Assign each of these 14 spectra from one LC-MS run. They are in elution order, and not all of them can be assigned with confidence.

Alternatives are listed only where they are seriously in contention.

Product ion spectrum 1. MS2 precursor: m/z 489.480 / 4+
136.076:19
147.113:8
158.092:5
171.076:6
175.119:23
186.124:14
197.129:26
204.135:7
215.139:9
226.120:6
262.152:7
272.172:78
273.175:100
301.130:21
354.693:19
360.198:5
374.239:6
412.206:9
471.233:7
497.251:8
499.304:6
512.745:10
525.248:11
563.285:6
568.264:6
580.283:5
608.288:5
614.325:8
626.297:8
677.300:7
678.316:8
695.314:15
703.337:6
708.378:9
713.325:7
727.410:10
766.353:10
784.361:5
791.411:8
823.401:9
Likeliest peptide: ELYHTSAESNN[Deamidated]GRFSNK - high, 85%
Interpreted peaks:
  147.11 y1
  708.38 y6
  354.69 y6²⁺
  823.40 y7
  412.21 y7²⁺
  512.75 y9²⁺
  568.26 y10-H2O²⁺
  766.35 y14-H2O²⁺
  525.25 b4-H2O
  626.30 b5-H2O
  713.33 b6-H2O
  784.36 b7-H2O
  215.14 a2
  136.08 immonium Y

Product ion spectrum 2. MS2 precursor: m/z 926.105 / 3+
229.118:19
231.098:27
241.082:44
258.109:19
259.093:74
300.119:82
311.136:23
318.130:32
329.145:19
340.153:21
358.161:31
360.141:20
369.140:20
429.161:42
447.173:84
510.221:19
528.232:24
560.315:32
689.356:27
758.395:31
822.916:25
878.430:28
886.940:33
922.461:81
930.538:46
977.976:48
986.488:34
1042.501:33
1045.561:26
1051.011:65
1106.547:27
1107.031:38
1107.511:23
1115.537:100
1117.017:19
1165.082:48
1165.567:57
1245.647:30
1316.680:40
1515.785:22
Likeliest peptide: STEEVEEQAQEAQAAEDLKERQEK isolated at M+1 - very high, 99%
Interpreted peaks:
  560.32 y4
  689.36 y5
  930.54 y7
  1045.56 y8
  1245.65 y10
  1316.68 y11
  1515.79 y13
  758.40 y13²⁺
  822.92 y14²⁺
  886.94 y15²⁺
  922.46 y16²⁺
  986.49 y17²⁺
  1051.01 y18²⁺
  1115.54 y19²⁺
  1165.08 y20²⁺
  318.13 b3
  447.17 b4
  878.43 y15-NH3²⁺
  977.98 y17-NH3²⁺
  1042.50 y18-NH3²⁺
  1107.03 y19-NH3²⁺
  300.12 b3-H2O
  429.16 b4-H2O
  528.23 b5-H2O
  229.12 internal EV
  231.10 internal TE
  241.08 internal EE-H2O
  258.11 internal EQ
  259.09 internal EE
  311.14 internal EQA-H2O
  329.15 internal EQA
  340.15 internal EEV-H2O
  358.16 internal EEV
  360.14 internal TEE

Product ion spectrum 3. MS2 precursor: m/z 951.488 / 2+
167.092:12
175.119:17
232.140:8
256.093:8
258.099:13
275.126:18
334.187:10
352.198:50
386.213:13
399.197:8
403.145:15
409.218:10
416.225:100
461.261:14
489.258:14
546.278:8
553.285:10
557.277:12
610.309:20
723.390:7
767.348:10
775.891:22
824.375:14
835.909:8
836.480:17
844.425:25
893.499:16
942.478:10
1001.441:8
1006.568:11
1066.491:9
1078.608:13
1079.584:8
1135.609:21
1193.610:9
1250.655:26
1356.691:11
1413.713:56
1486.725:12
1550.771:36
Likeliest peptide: TLHHYDEIGLLH[Carbamidomethyl]PSGR - moderate, 75%
Interpreted peaks:
  175.12 y1
  232.14 y2
  416.23 y4
  610.31 y5
  723.39 y6
  836.48 y7
  893.50 y8
  1006.57 y9
  1135.61 y10
  1250.66 y11
  1413.71 y12
  1550.77 y13
  775.89 y13²⁺
  844.43 y14²⁺
  352.20 b3
  489.26 b4
  767.35 b6
  1066.49 b9
  1486.73 b12
  835.91 b14²⁺
  399.20 y4-NH3
  334.19 b3-H2O
  461.26 a4
  942.48 parent-H2O²⁺
  275.13 internal HH

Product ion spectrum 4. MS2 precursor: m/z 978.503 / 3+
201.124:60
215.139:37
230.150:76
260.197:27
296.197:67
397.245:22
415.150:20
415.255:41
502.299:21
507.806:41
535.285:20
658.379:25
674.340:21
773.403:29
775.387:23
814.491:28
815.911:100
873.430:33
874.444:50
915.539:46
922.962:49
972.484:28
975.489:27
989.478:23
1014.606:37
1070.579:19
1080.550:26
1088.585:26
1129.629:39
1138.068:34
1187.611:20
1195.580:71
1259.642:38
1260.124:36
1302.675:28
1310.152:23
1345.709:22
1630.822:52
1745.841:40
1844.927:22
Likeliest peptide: VTITKDDTTIVDGGGNSEDVTGRVNQIK isolated at M+1 - very high, 99%
Interpreted peaks:
  260.20 y2
  502.30 y4
  814.49 y7
  915.54 y8
  1014.61 y9
  507.81 y9²⁺
  1129.63 y10
  1345.71 y12
  1630.82 y16
  815.91 y16²⁺
  1745.84 y17
  873.43 y17²⁺
  1844.93 y18
  922.96 y18²⁺
  1080.55 y21²⁺
  1138.07 y22²⁺
  1195.58 y23²⁺
  1259.64 y24²⁺
  1310.15 y25²⁺
  201.12 b2
  415.26 b4
  658.38 b6
  773.40 b7
  874.44 b8
  975.49 b9
  1088.59 b10
  1302.68 b12
  296.20 b3-H2O
  397.25 b4-H2O
  1070.58 b10-H2O
  972.48 parent-NH3³⁺
  215.14 internal TI
  230.15 internal TK

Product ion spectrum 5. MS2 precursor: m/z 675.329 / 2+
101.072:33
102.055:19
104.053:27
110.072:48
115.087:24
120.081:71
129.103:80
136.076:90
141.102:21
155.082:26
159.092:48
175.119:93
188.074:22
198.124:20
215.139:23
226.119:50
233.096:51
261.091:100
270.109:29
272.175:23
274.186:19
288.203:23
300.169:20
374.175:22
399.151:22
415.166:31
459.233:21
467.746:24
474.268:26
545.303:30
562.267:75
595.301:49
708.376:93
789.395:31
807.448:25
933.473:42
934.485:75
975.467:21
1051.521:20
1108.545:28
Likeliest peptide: MEIWINPAC[Carbamidomethyl]SK isolated at M+1 - moderate, 75%
Interpreted peaks:
  562.27 y5
  789.40 y7
  975.47 y8
  261.09 b2
  374.18 b3
  129.10 y1-H2O
  233.10 a2
  102.06 immonium E
  104.05 immonium M
  159.09 immonium W

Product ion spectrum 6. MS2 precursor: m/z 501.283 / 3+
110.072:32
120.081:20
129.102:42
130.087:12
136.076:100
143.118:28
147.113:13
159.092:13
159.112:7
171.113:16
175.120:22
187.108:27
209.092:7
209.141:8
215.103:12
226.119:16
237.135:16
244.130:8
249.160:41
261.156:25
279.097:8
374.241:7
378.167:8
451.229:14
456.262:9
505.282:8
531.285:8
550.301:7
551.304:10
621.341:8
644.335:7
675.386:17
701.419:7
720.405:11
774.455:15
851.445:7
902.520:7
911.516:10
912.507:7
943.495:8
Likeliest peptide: LYDVVHVAVMINK isolated at M+1 - very high, 99%
Interpreted peaks:
  147.11 y1
  261.16 y2
  374.24 y3
  505.28 y4
  675.39 y6
  774.46 y7
  911.52 y8
  456.26 y8²⁺
  129.10 y1-H2O
  130.09 y1-NH3
  244.13 y2-NH3
  249.16 a2
  143.12 internal VA-CO
  171.11 internal VA
  187.11 internal DV-CO
  209.14 internal VH-CO
  215.10 internal DV
  237.14 internal VH
  279.10 internal YD
  378.17 internal YDV
  451.23 internal DVVH
  110.07 immonium H
  136.08 immonium Y

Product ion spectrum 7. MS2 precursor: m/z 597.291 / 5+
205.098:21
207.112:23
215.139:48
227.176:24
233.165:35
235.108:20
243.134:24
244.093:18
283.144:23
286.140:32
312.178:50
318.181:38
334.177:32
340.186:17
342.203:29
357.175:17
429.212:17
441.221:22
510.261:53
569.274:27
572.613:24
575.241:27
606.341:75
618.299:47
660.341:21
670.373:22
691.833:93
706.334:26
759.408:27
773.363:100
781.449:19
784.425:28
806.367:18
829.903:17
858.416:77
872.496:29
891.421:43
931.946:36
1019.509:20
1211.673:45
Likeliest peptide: VAYAGTGGEAELFGLYFTDKGQHQEHR isolated at M+1 - very high, 99%
Interpreted peaks:
  312.18 y2
  441.22 y3
  569.27 y4
  706.33 y5
  891.42 y7
  1019.51 y8
  510.26 y8²⁺
  618.30 y10²⁺
  691.83 y11²⁺
  773.36 y12²⁺
  829.90 y13²⁺
  858.42 y14²⁺
  572.61 y14³⁺
  931.95 y15²⁺
  334.18 b3
  806.37 b9
  205.10 internal FG
  207.11 internal AY-CO
  215.14 internal EL-CO
  235.11 internal AY
  243.13 internal EL
  244.09 internal GGE
  318.18 internal LFG
  429.21 internal DKGQ

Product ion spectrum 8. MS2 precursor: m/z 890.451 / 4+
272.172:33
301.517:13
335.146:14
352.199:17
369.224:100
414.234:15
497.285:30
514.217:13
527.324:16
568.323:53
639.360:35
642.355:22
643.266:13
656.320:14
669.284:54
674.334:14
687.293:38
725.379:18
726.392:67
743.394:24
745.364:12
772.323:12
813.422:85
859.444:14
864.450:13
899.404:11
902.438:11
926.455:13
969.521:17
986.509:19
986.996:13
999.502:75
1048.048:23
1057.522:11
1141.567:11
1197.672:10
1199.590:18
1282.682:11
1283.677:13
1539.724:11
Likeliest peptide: ALTQLDTPAGSVSGATARPDGSVEYLWSSAAQPPR isolated at M+2 - high, 90%
Interpreted peaks:
  272.17 y2
  369.22 y3
  497.29 y4
  568.32 y5
  639.36 y6
  726.39 y7
  813.42 y8
  999.50 y9
  414.23 b4
  527.32 b5
  642.36 b6
  743.39 b7
  1141.57 b24²⁺
  352.20 y3-NH3
  725.38 b7-H2O

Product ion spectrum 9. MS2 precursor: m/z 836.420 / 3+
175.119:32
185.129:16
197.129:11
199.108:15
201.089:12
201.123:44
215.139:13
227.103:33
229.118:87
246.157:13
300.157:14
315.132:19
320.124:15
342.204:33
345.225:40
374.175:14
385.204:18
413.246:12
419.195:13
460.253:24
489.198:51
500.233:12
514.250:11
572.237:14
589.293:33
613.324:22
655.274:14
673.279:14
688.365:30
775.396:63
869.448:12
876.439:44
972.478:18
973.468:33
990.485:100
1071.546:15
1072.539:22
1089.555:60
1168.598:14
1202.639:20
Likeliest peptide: VELAAEPEFDTTLVNTSVEDVAR isolated at M+2 - very high, 99%
Interpreted peaks:
  175.12 y1
  246.16 y2
  345.23 y3
  460.25 y4
  589.29 y5
  688.37 y6
  775.40 y7
  876.44 y8
  990.49 y9
  1089.56 y10
  1202.64 y11
  229.12 b2
  342.20 b3
  613.32 b6
  972.48 y9-H2O
  973.47 y9-NH3
  1071.55 y10-H2O
  201.12 a2
  185.13 internal LA
  197.13 internal TL-H2O
  199.11 internal EP-CO
  201.09 internal AE
  215.14 internal TL
  227.10 internal EP
  374.18 internal PEF
  489.20 internal PEFD

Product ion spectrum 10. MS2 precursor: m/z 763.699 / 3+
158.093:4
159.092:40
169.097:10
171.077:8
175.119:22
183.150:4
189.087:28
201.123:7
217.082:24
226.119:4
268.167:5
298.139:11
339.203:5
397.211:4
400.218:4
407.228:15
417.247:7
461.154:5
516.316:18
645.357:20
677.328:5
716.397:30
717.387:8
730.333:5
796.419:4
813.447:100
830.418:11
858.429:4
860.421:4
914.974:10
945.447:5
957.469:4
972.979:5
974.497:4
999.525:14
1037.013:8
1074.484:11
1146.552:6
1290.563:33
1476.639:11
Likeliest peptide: SEEDIRINW[Dioxidation]DWPAEVLER - moderate, 75%
Interpreted peaks:
  175.12 y1
  417.25 y3
  516.32 y4
  645.36 y5
  716.40 y6
  813.45 y7
  407.23 y7²⁺
  999.53 y8
  858.43 y13²⁺
  914.97 y14²⁺
  1037.01 y16²⁺
  217.08 b2
  461.15 b4
  730.33 b6
  957.47 b8
  1290.56 b10
  1476.64 b11
  158.09 y1-NH3
  400.22 y3-NH3
  796.42 y7-NH3
  189.09 a2
  169.10 internal PA
  298.14 internal PAE
  397.21 internal PAEV
  159.09 immonium W

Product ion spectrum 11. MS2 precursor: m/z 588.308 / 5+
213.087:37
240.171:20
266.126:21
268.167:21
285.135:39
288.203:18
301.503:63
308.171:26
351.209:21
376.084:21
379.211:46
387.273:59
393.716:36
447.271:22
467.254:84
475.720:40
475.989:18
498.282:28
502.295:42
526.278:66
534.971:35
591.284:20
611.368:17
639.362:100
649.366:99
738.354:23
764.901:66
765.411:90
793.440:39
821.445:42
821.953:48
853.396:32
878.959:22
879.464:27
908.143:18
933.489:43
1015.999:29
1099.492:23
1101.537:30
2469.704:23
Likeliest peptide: LGHAFIPGLGGC[Carbamidomethyl]DIGGRPIDFHFDVLR isolated at M+1 - very high, 99%
Interpreted peaks:
  288.20 y2
  387.27 y3
  502.30 y4
  649.37 y5
  393.72 y6²⁺
  933.49 y7
  467.25 y7²⁺
  764.90 y13²⁺
  821.45 y14²⁺
  878.96 y15²⁺
  1016.00 y18²⁺
  308.17 b3
  379.21 b4
  526.28 b5
  639.36 b6
  793.44 b8
  498.28 a5
  611.37 a6
  266.13 internal GHA
  268.17 internal IPG
  285.14 internal FH
  821.95 y14²⁺+i
  879.46 y15²⁺+i

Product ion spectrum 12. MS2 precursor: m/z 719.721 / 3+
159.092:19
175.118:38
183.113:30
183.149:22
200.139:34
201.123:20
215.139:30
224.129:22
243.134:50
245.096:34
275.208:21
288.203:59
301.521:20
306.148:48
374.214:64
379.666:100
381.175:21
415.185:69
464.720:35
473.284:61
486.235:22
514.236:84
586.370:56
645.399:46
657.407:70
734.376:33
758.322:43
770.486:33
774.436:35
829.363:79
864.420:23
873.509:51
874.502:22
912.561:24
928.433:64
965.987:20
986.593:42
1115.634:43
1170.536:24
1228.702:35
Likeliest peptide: RGDNAPM[Oxidation]AVIELVEGEIAKK isolated at M+1 - very high, 99%
Interpreted peaks:
  275.21 y2
  645.40 y6
  774.44 y7
  873.51 y8
  986.59 y9
  1115.63 y10
  1228.70 y11
  514.24 b5
  306.15 b6²⁺
  758.32 b7
  379.67 b7²⁺
  829.36 b8
  415.19 b8²⁺
  928.43 b9
  464.72 b9²⁺
  200.14 internal AK
  215.14 internal IE-CO
  243.13 internal IE
  245.10 internal PM[Oxidation]

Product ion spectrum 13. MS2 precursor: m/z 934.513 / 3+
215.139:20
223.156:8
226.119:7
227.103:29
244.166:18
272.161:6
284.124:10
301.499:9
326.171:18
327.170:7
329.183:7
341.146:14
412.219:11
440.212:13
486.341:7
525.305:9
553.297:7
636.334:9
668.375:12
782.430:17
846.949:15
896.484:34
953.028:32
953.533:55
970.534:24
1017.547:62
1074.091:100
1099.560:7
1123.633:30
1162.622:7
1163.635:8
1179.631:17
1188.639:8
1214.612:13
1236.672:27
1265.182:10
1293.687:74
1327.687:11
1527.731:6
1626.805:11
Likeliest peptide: TLGGPEVLEIVEVERPEPGPSEVLVR isolated at M+1 - very high, 99%
Interpreted peaks:
  486.34 y4
  953.53 y9
  1179.63 y11
  668.38 y12²⁺
  782.43 y14²⁺
  846.95 y15²⁺
  953.03 y17²⁺
  1017.55 y18²⁺
  1074.09 y19²⁺
  1123.63 y20²⁺
  1236.67 y22²⁺
  1265.18 y23²⁺
  1293.69 y24²⁺
  215.14 b2
  272.16 b3
  329.18 b4
  896.48 b9
  1162.62 y11-NH3
  636.33 b7-H2O
  244.17 a3
  227.10 internal PE
  284.12 internal GPE
  326.17 internal PEV
  341.15 internal GGPE
  1163.64 y11-NH3+i

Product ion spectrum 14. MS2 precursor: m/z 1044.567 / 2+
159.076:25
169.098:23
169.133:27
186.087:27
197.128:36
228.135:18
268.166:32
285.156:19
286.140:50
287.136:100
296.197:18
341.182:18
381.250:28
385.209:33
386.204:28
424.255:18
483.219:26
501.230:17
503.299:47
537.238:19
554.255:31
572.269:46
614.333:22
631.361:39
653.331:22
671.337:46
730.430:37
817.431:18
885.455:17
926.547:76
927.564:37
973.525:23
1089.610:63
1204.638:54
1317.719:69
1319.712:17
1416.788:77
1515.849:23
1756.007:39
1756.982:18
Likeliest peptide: TGQVDAVVIDYPVVQGWLK isolated at M+1 - very high, 99%
Interpreted peaks:
  503.30 y4
  631.36 y5
  730.43 y6
  926.55 y8
  1089.61 y9
  1204.64 y10
  1317.72 y11
  1416.79 y12
  1515.85 y13
  159.08 b2
  287.14 b3
  386.20 b4
  501.23 b5
  572.27 b6
  671.34 b7
  614.33 y5-NH3
  483.22 b5-H2O
  554.26 b6-H2O
  653.33 b7-H2O
  169.13 internal PV-CO
  186.09 internal GQ
  197.13 internal PV
  228.14 internal QV
  285.16 internal GQV
  286.14 internal VDA
  296.20 internal PVV
  385.21 internal VDAV
  424.26 internal PVVQ

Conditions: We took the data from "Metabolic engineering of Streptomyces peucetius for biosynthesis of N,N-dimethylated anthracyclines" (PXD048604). This sample is of Streptomyces peucetius subsp. caesius origin. The industrial Streptomyces peucetius strain G001 was engineered with aclarubicin and rhodomycin pathway genes and a dnrS deletion to produce N,N-dimethylated anthracyclines. Label-free quantitative proteomics of the engineered strain MAG304, grown in E1 medium and harvested after 2, 3 or 4 days, was used to check whether the P450 DoxA is abundant enough. Digestion of the proteins employed trypsin. For these measurements the instrument was Q Exactive HF and fragmentation was done by HCD.